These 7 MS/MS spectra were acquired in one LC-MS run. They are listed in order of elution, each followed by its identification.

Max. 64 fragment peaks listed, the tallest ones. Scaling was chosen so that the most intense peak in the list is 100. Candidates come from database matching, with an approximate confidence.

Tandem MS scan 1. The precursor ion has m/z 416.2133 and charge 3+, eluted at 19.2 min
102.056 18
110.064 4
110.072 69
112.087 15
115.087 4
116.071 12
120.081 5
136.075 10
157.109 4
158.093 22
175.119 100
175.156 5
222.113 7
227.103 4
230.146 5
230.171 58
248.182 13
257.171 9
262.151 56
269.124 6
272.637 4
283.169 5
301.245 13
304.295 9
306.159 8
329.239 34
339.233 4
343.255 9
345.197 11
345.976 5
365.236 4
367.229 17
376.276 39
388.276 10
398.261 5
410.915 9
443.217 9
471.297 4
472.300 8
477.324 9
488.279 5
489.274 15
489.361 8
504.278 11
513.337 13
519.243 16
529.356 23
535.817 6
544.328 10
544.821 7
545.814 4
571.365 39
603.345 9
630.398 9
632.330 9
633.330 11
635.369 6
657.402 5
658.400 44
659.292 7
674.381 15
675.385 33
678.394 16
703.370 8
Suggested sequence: [TMT6plex]-VC[Carbamidomethyl]VDTHMR (secure, 99%)
Modifications: a TMT 6/10/11-plex tag on the N-terminus and carbamidomethylation on C2; Chemical formula: C48[13C]4H88N15[15N]O15S2; Theoretical neutral mass: 1245.6161 Da; Precursor error: +1.6 ppm; Backbone bonds with an ion: 7 of 7; Order taken from the database: none
Assignments: 175.119 (y1), 110.072 (imm(H)), 230.171 (cleaved tag), 329.239 (b1), 158.093 (y1-NH3), 112.087 (imm(R-NH3)), 489.274 (b2), 301.245 (a1), 443.217 (y3), 703.370 (b4), 306.159 (y2), 222.113 (y3(2+)), 659.292 (y5), 272.637 (y4(2+)), 157.109 (y1-H2O)

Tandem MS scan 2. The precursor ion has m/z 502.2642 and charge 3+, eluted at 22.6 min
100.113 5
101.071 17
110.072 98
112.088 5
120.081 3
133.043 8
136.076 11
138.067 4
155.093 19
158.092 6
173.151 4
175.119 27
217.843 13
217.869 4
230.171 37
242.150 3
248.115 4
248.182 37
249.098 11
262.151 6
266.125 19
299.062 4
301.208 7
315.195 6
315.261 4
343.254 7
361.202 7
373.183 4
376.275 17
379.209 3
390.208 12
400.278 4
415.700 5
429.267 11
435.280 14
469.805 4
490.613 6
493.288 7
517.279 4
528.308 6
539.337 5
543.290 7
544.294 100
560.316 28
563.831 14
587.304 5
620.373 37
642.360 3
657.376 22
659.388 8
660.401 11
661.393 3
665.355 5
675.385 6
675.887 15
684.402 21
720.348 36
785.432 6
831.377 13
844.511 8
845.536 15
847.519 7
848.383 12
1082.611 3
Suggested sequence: [TMT6plex]-AQDIQC[Carbamidomethyl]GLQSR (secure, 99%)
Modifications: a TMT 6/10/11-plex tag on the N-terminus and carbamidomethylation on C6; Chemical formula: C58[13C]4H106N19[15N]O21S; Theoretical neutral mass: 1503.7667 Da; Precursor error: +2.7 ppm; Backbone bonds with an ion: 9 of 10; Protein's organism: Rattus norvegicus; Order taken from the database: G7-L8
Assignments: 544.294 (b3), 230.171 (cleaved tag), 720.348 (y6), 560.316 (y5), 175.119 (y1), 657.376 (b4), 101.071 (imm(Q)), 831.377 (y7-NH3), 390.208 (y3), 429.267 (b2), 133.043 (imm(C(cam))), 301.208 (b1), 543.290 (y5-NH3), 785.432 (b5), 262.151 (y2), 158.092 (y1-NH3), 415.700 (y7-H2O(2+)), 112.088 (imm(R-NH3)), 373.183 (y3-NH3)

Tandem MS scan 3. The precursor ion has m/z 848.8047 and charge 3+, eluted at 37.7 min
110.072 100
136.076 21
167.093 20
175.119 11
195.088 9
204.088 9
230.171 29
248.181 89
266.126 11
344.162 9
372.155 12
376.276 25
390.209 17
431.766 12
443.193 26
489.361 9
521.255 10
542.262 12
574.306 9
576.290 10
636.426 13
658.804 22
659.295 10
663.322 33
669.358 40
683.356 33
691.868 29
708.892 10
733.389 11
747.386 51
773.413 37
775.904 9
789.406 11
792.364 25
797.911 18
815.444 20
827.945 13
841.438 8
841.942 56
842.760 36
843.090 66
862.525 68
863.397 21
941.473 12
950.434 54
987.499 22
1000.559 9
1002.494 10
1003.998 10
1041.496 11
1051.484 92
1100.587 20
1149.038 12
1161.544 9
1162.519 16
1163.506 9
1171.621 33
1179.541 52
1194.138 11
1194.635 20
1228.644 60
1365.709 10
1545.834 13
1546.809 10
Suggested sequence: [TMT6plex]-VSETRPSTMVVEHPEFLK[TMT6plex] (probable, 90%)
Modifications: a TMT 6/10/11-plex tag on the N-terminus and a TMT 6/10/11-plex tag on K18; Chemical formula: C108[13C]8H188N26[15N]2O33S; Theoretical neutral mass: 2543.3823 Da; Precursor error: +3.9 ppm; Backbone bonds with an ion: 6 of 17; Protein's organism: Rattus norvegicus; Order taken from the database: V1-V11, P14-E15
Assignments: 110.072 (imm(H)), 862.525 (y5), 841.942 (b13(2+)), 773.413 (b12(2+)), 230.171 (cleaved tag), 376.276 (y1), 636.426 (y3), 431.766 (y5(2+)), 708.892 (b11(2+)), 489.361 (y2)

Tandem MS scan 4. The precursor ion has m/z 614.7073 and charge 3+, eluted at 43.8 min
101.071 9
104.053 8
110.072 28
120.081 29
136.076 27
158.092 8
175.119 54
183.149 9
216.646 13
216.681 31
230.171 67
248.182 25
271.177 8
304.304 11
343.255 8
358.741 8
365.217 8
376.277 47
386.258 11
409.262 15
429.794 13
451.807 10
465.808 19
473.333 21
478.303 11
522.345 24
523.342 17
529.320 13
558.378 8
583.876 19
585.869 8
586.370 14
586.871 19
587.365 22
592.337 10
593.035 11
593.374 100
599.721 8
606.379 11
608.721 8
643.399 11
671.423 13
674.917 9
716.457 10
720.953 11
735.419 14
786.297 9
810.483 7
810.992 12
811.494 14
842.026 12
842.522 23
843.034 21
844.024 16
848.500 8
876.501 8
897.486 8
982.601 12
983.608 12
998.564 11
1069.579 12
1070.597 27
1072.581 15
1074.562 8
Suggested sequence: [TMT6plex]-K[TMT6plex]ETLLEM[Oxidation]FK[TMT6plex] (secure, 99%)
Modifications: a TMT 6/10/11-plex tag on the N-terminus, a TMT 6/10/11-plex tag on K1, oxidation on M7 and a TMT 6/10/11-plex tag on K9; Chemical formula: C76[13C]12H147N14[15N]3O22S; Theoretical neutral mass: 1841.0941 Da; Precursor error: +3.2 ppm; Backbone bonds with an ion: 7 of 8; Protein's organism: Rattus norvegicus; Order taken from the database: K1-E2
Assignments: 593.374 (precursor-CH4SO(3+)), 230.171 (cleaved tag), 376.277 (y1), 120.081 (imm(F)), 522.345 (b5(2+)), 465.808 (b4(2+)), 586.871 (b6(2+)), 523.342 (y2), 409.262 (b3(2+)), 735.419 (y4-CH4SO), 606.379 (y3-CH4SO), 716.457 (b2), 104.053 (imm(M)), 358.741 (b2(2+))

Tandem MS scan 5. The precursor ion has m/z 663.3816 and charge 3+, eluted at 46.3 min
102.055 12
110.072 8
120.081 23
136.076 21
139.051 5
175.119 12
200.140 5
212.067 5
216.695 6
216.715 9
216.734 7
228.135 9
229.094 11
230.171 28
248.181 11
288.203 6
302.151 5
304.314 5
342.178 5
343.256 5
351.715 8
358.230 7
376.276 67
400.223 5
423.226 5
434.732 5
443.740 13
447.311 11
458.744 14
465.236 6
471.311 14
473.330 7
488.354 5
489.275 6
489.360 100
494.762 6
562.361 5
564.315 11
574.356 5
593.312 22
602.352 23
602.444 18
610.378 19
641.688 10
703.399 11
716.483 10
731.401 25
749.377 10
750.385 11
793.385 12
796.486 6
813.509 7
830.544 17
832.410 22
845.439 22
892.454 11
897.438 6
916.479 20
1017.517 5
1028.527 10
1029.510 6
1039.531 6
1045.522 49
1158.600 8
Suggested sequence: [TMT6plex]-QIMENAEINNIIK[TMT6plex] (secure, 99%)
Modifications: a TMT 6/10/11-plex tag on the N-terminus and a TMT 6/10/11-plex tag on K13; Chemical formula: C81[13C]8H152N20[15N]2O26S; Theoretical neutral mass: 1987.1178 Da; Precursor error: +2.6 ppm; Backbone bonds with an ion: 12 of 12; Order taken from the database: none
Assignments: 489.360 (y2), 376.276 (y1), 1045.522 (b7), 230.171 (cleaved tag), 731.401 (b4), 602.352 (b3), 845.439 (b5), 916.479 (b6), 602.444 (y3), 471.311 (b2), 102.055 (imm(E)), 703.399 (a4), 229.094 (internal NN), 716.483 (y4), 228.135 (internal IN), 1158.600 (b8), 813.509 (y5-NH3), 358.230 (b1), 342.178 (internal INN), 574.356 (a3), 200.140 (internal IN-CO)

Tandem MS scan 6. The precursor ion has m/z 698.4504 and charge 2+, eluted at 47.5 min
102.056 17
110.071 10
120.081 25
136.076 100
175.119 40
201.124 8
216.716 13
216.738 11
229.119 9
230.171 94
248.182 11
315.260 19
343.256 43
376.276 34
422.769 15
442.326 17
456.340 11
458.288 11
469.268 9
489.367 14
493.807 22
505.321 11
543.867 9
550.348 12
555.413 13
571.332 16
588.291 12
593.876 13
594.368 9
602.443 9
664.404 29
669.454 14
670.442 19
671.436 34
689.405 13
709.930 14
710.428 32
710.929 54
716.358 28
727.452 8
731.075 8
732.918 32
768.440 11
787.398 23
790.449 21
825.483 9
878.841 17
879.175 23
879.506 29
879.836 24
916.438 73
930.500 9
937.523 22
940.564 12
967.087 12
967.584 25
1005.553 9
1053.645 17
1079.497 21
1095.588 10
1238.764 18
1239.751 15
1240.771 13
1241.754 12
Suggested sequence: [TMT6plex]-IIVNPQTILR (secure, 98%)
Modifications: a TMT 6/10/11-plex tag on the N-terminus; Chemical formula: C61[13C]4H115N16[15N]O16; Theoretical neutral mass: 1394.8812 Da; Precursor error: +3.6 ppm; Backbone bonds with an ion: 5 of 9; Protein's organism: Rattus norvegicus; Order taken from the database: P5-L9
Assignments: 230.171 (cleaved tag), 343.256 (b1), 175.119 (y1), 710.428 (y6-NH3), 315.260 (a1), 1053.645 (y9), 669.454 (b4), 555.413 (b3), 940.564 (y8), 456.340 (b2), 727.452 (y6)

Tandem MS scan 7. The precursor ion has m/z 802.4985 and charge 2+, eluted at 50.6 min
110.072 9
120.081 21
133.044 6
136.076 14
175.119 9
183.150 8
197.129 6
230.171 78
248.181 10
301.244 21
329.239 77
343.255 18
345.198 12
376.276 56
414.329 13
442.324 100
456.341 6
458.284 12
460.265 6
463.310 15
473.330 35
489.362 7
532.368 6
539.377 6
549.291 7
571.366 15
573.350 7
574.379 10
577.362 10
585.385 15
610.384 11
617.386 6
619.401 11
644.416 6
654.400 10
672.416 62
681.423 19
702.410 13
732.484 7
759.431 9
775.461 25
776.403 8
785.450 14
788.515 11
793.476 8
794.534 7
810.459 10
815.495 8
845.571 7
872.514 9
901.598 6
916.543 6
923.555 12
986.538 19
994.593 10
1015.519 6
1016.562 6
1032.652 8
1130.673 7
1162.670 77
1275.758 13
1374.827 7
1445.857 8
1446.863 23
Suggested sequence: [TMT6plex]-VIPAALEAFSK[TMT6plex] (secure, 99%)
Modifications: a TMT 6/10/11-plex tag on the N-terminus and a TMT 6/10/11-plex tag on K11; Chemical formula: C70[13C]8H128N14[15N]2O19; Theoretical neutral mass: 1602.9751 Da; Precursor error: +4.6 ppm; Backbone bonds with an ion: 8 of 10; Protein's organism: Rattus norvegicus; Order taken from the database: A4-L6
Assignments: 442.324 (b2), 230.171 (cleaved tag), 1162.670 (y9), 329.239 (b1), 376.276 (y1), 120.081 (imm(F)), 301.244 (a1), 681.423 (y4), 463.310 (y2), 414.329 (a2), 1275.758 (y10), 610.384 (y3), 810.459 (y5), 794.534 (b6), 539.377 (b3)

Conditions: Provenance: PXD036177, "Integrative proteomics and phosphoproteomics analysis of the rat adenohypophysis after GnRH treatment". Origin (species): Rattus norvegicus. Sample details: material: adenohypophysis; multiplexed conditions: negative control and GnRH (gonadorelin) treated. The digestion used trypsin. Mass spectrometer Q Exactive HF, fragmentation HCD.